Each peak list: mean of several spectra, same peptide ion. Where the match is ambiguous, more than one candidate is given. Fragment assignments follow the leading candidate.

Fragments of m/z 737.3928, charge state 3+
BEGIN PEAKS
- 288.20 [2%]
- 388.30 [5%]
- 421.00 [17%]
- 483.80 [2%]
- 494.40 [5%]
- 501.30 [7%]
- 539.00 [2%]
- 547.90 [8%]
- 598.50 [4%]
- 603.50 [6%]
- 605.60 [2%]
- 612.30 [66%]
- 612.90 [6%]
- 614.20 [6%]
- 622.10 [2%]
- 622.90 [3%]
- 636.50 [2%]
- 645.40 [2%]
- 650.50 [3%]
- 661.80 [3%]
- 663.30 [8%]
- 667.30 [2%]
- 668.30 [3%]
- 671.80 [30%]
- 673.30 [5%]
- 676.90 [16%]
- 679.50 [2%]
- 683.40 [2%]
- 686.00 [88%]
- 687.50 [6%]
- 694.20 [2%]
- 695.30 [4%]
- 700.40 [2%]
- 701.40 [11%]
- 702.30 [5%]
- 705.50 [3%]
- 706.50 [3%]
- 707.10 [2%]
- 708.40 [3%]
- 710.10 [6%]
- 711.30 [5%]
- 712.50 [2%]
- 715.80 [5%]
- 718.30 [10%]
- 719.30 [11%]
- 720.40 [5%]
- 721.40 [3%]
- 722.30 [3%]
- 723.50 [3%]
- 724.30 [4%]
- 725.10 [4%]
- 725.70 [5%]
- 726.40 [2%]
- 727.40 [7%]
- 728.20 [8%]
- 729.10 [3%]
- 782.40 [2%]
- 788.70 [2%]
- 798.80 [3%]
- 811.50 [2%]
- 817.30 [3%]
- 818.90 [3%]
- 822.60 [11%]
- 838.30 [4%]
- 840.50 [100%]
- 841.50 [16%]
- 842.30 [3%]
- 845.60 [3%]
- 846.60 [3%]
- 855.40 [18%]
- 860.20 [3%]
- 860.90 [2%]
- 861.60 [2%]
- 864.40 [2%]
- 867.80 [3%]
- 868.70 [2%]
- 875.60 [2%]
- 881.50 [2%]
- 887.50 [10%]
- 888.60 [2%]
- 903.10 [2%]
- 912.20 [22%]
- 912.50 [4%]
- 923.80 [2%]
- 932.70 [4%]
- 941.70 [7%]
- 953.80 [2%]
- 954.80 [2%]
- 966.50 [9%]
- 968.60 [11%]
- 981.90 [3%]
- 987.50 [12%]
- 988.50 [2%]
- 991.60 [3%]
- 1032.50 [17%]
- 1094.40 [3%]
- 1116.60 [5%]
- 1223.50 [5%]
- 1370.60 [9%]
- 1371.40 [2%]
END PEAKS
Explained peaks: y3 at 388.30; y4 at 501.30; y7 at 840.50; y7^2 at 421.00; y8 at 987.50; y9 at 1116.60; y10^2 at 622.90; y14^2 at 818.90; b6 at 645.40; b7 at 782.40; b9 at 966.50; b9^2 at 483.80; b10^2 at 547.90; b11 at 1223.50; b11^2 at 612.30; b12 at 1370.60; b12^2 at 686.00; b14^2 at 798.80; b15^2 at 855.40; b16^2 at 912.20; b17^2 at 968.60; b18^2 at 1032.50; b12-18^2 at 676.90; y7 isotope at 841.50; y8 isotope at 988.50; b12 isotope at 1371.40
Call: C(cam)SVQVAHLAQEFPEIIIQK [0.99]
Modifications: carbamidomethylation on C1
Elemental formula: C99H160N26O29S
Calculated mass: 2209.1565 Da
Matched intensity: 59%
Cleavages seen: 12 of 18
Organism: Rattus norvegicus
Order taken from the database: C1-V5, L8-A9, P13-E14

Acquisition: The analysed material came from Rattus norvegicus. Fragmentation was done with CID. Low-resolution MS/MS; allow 0.5 m/z on fragment masses.